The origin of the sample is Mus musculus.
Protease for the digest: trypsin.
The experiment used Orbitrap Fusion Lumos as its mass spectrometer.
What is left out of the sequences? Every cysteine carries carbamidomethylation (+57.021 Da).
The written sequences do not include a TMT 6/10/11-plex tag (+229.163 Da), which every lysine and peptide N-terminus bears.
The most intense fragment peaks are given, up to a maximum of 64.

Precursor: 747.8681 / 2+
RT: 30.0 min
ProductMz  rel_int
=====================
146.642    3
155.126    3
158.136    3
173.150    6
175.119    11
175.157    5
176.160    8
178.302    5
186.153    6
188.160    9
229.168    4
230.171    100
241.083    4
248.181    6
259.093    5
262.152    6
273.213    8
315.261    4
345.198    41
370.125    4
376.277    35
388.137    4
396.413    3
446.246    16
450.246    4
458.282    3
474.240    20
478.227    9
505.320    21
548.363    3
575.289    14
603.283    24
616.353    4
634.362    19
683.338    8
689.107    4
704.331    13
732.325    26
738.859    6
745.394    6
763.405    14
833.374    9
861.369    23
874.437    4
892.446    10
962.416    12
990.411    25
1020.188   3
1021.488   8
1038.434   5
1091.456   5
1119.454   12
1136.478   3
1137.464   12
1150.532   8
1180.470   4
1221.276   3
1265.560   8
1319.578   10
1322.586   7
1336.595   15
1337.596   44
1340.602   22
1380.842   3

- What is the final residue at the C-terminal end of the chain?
  Lysine, written K.

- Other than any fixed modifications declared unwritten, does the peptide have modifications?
  Modifications to report: none.

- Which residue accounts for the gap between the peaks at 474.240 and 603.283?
  The gap is 129.043, which matches glutamate (E), residue mass 129.043.

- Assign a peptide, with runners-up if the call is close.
  DEEEEEEK (confidence 0.99)

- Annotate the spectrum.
  376.277 y1
505.320 y2
634.362 y3
763.405 y4
892.446 y5
1021.488 y6
1150.532 y7
345.198 b1
474.240 b2
603.283 b3
732.325 b4
861.369 b5
990.411 b6
1119.454 b7
616.353 y3-H2O
745.394 y4-H2O
874.437 y5-H2O
446.246 a2
575.289 a3
704.331 a4
833.374 a5
962.416 a6
1091.456 a7
738.859 precursor-H2O²⁺
241.083 internal EE-H2O
259.093 internal EE
370.125 internal EEE-H2O
388.137 internal EEE
230.171 cleaved tag

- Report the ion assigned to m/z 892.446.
  The signal at m/z 892.446 corresponds to y5, namely the last 5 residues (EEEEK), charge 1+.

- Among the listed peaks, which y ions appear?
  y1, y2, y3, y4, y5, y6 and y7.

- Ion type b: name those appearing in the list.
  b1, b2, b3, b4, b5, b6 and b7.

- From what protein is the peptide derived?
  Calnexin (Canx, P35564), residues 539 to 546; the same sequence is also encoded elsewhere (other genes: 6).